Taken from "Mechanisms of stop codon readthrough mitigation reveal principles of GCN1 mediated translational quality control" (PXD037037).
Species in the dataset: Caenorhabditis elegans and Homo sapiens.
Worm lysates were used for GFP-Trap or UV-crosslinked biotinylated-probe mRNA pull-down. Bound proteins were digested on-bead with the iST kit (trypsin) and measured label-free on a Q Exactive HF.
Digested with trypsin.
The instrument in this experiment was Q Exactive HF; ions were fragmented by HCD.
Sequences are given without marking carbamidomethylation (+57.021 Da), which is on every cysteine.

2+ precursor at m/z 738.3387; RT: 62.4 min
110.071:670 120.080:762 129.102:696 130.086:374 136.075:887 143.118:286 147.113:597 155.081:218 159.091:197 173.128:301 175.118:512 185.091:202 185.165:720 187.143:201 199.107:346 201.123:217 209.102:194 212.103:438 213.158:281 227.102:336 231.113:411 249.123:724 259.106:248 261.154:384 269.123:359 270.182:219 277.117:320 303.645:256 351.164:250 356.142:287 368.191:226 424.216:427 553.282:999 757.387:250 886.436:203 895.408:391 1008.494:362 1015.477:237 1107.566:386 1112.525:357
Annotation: 147.113 (y1) | 261.154 (y2) | 424.216 (y3) | 757.387 (y6) | 886.436 (y7) | 1015.477 (y8) | 1112.525 (y9) | 277.117 (b2) | 129.102 (y1-H2O) | 130.086 (y1-NH3) | 259.106 (b2-H2O) | 249.123 (a2) | 356.142 (PEE internal) | 120.080 (imm F) | 136.075 (imm Y)
Possible identities: {"EFSPEEGLYYNK": "near certain, 99%"}
PTMs: none; Molecular formula: C68H94N14O23; Calculated mass: 1474.6616 Da; Precursor error: +0.8 ppm; Bonds covered: 8 of 11; Taxon: Homo sapiens; Observed mass: 1474.663 Da; Stretches of unproven order: E1-F2, G7-Y9